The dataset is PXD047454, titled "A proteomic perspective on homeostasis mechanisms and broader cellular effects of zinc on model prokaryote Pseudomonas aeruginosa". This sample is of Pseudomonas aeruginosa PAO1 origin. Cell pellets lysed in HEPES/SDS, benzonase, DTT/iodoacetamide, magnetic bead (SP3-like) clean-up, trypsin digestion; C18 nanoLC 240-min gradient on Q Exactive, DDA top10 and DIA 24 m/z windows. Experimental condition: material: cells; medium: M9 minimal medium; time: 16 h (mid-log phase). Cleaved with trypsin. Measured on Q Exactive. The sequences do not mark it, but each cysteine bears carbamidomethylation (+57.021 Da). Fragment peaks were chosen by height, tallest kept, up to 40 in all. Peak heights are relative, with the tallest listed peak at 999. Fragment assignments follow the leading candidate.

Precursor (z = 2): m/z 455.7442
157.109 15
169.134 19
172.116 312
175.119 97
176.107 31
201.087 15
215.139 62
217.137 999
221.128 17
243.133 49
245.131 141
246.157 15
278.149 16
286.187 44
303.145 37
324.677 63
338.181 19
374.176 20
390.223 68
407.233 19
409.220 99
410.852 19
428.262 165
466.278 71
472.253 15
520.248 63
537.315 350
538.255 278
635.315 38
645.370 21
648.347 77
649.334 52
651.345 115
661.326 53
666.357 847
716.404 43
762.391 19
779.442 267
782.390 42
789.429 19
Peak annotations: 466.278 y3 +YRK, 537.315 y4 +A, 666.357 y5 +E, 779.442 y6 +L, 390.223 y6++, 245.131 b2 +ML, 374.176 b3 +E, 286.187 y2-NH3, 648.347 y5-H2O, 649.334 y5-NH3, 324.677 y5-H2O++, 217.137 a2, 201.087 EA internal, 215.139 LE-CO internal, 243.133 LE internal, 520.248 EAYR internal
Best match: MLEAYRK (95%)
PTMs: none
Molecular formula: C40H67N11O11S
Calculated monoisotopic mass: 909.4742 Da
Precursor mass error: -0.4 ppm
Species: Pseudomonas aeruginosa
Neutral mass: 909.474 Da